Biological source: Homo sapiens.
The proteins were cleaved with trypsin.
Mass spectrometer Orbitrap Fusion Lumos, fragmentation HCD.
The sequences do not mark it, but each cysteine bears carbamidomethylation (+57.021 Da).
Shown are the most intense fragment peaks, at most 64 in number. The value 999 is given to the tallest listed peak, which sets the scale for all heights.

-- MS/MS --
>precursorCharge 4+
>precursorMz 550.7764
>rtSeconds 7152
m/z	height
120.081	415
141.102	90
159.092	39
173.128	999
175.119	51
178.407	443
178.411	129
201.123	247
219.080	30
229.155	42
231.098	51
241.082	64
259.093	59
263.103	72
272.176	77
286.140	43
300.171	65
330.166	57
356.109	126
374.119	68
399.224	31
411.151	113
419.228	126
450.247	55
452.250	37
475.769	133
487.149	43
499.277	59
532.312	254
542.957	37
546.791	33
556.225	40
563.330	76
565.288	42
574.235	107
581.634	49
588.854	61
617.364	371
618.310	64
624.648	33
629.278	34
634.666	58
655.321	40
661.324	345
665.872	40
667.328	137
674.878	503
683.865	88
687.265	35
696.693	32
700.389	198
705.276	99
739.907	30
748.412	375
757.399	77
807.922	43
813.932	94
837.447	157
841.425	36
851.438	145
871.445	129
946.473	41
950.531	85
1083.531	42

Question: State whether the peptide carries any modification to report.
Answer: No, nothing to report.

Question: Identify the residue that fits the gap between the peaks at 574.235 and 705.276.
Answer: A difference of 131.041 is observed; it matches methionine (M), residue mass 131.040.

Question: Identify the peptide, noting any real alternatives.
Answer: SLEEDMFDGLILHHLFQR (prob. 99%)

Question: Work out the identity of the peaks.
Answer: y1+ = 175.12, y3+ = 450.25, y4+ = 563.33, y5+ = 700.39, y6+ = 837.45, y6++ = 419.23, y7+ = 950.53, y7++ = 475.77, y8++ = 532.31, y9++ = 588.85, y10++ = 617.36, y11++ = 674.88, y12++ = 748.41, y12+++ = 499.28, y13++ = 813.93, y13+++ = 542.96, y14++ = 871.45, y16+++ = 667.33, b2+ = 201.12, b3+ = 330.17, b5+ = 574.24, b6+ = 705.28, y11-H2O++ = 665.87, b5-H2O+ = 556.23, b6-H2O+ = 687.27, a2+ = 173.13, internal-EE-CO = 231.10, internal-EE-H2O = 241.08, internal-EE = 259.09, internal-FD = 263.10, internal-DGL = 286.14, internal-EED-H2O = 356.11, internal-EED = 374.12, internal-DGLI = 399.22, Imm-F = 120.08